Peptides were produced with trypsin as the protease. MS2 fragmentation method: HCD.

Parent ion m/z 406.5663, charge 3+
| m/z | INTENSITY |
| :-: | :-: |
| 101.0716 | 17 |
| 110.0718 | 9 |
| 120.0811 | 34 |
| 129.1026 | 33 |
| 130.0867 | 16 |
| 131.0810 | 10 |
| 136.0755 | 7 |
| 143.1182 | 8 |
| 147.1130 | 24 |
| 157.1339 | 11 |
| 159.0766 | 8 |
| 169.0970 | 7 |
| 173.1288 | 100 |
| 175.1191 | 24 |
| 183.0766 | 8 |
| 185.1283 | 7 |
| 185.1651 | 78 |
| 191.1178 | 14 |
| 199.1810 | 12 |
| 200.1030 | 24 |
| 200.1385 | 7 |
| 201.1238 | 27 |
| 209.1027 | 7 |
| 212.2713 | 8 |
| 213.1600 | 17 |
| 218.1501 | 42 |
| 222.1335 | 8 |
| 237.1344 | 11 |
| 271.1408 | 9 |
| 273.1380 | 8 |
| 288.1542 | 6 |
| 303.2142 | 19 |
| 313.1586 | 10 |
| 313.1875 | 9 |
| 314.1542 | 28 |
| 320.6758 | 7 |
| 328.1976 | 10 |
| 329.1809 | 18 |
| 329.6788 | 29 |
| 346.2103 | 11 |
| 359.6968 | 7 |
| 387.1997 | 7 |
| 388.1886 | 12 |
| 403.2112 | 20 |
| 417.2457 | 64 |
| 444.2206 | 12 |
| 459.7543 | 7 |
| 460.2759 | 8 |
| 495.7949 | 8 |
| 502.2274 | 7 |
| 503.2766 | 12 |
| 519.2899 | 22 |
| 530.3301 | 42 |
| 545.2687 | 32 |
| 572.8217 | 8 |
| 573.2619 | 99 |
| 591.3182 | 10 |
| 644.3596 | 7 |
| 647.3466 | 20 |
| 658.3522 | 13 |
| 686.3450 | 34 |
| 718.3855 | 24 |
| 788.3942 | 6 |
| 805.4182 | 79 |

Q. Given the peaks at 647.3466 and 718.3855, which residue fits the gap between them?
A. It works out to 71.0389, which fits alanine (A) (residue mass 71.0371).

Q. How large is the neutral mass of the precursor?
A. The m/z less the proton mass (1.00728), all multiplied by 3, is 1216.677 Da.

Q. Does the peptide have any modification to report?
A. Modifications to report: none.

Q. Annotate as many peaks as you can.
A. y1 +R (175.1191), y2 +K (303.2142), y4 +SE (519.2899), y5 +Q (647.3466), y6 +A (718.3855), y6²⁺ (359.6968), y7 +S (805.4182), y7²⁺ (403.2112), y8²⁺ +L (459.7543), b2 +LV (213.1600), y7-NH3 (788.3942), a2 (185.1651), int. SLS (288.1542), imm Q (101.0716)

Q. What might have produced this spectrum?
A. LVSLSAQSEKR, 99%

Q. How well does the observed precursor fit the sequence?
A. Using the theoretical m/z of 406.5665, one obtains an error of -0.4 ppm.

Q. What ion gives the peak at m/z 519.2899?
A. m/z 519.2899 is y4: the last 4 residues (SEKR), charge 1+.

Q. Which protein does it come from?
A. Kinesin-like protein KIF7 (KIF7, Q2M1P5, Homo sapiens), residues 810 to 820.